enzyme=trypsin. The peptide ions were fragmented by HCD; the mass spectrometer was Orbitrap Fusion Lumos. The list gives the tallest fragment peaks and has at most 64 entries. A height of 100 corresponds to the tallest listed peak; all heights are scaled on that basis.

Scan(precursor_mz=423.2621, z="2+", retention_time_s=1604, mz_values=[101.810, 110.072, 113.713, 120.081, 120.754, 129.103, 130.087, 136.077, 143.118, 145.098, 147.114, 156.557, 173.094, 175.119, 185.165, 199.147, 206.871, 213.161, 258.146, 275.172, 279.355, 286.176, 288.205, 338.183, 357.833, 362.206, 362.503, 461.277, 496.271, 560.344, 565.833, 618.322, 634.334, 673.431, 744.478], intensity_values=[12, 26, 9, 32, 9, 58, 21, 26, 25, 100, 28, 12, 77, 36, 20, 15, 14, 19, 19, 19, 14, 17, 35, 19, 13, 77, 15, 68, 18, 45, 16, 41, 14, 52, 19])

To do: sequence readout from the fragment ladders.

The neutral mass is 844.510 Da for the 2+ precursor at m/z 423.2621.

From a start of water plus a proton (19.018), the y ions read from the C-terminal end:
y1 147.114: +128.096 = K
y2 275.172: +128.058 = Q
y3 362.206: +87.034 = S
y4 461.277: +99.071 = V
y5 560.344: +99.067 = V
y6 673.431: +113.087 = L/I
y7 744.478: +71.047 = A
Going from the last y ion to the whole peptide (MH+): 101.04 = T

In the b series, reading runs from the N-terminus and begins at a proton (1.007):
b2 173.094: +172.087 = tentatively A + T, order unknown
b3 286.176: +113.082 = L/I

The spectrum matches TALVVSQK, whose calculated mass is 844.502 Da. The mass differences alone cannot distinguish L from I.

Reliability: very high, 99%
Interpreted peaks: y1-H2O 129.103; y1-NH3 130.087; a2 145.098; y1 147.114; b2 173.094; int. LV-CO 185.165; int. VV 199.147; int. LV 213.161; y2-NH3 258.146; y2 275.172; b3 286.176; y3 362.206; y4 461.277; y5 560.344; y6 673.431; y7 744.478